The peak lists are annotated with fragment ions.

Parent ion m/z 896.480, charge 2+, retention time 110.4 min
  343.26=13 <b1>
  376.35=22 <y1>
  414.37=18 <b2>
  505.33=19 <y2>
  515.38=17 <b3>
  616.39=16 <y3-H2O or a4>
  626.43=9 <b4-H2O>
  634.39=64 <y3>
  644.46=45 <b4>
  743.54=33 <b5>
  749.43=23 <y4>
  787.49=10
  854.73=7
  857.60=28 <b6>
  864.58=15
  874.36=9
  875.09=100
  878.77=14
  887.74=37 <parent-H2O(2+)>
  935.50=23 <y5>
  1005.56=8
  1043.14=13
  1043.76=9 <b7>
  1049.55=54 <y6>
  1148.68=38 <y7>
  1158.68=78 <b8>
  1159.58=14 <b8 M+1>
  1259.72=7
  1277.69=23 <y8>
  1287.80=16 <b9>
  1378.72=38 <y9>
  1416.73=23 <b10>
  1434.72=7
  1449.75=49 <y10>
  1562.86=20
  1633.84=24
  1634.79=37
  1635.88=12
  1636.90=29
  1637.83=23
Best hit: [TMT6plex]-LATEVNWDEEK[TMT6plex]
How sure: 99%
Close rivals: none in contention
Modifications: a TMT 6/10/11-plex tag on the N-terminus and a TMT 6/10/11-plex tag on K11 | Chemical formula: C74[13C]8H128N16[15N]2O26 | Monoisotopic mass: 1790.9456 Da | Explained intensity: 68% | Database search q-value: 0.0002 | Observed mass: 1790.945 Da | Order taken from the database: none

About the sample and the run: The sample material stems from Homo sapiens. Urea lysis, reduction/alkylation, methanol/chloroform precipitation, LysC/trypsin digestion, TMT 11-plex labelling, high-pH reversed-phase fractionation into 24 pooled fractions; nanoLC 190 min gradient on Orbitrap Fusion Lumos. Sample conditions: run type: fraction series; strain: Jurkat; material: cells; health: T-cell acute lymphoblastic leukemia cell line; time: 4 hours; tmt channels: vehicle (DMSO) x3, ALV1 1 µM, ALV2 1 µM; fraction: 15. For digestion, trypsin was used. The spectra come from Orbitrap Fusion Lumos, and fragmentation was by CID. Low-resolution MS/MS; allow 0.5 m/z on fragment masses.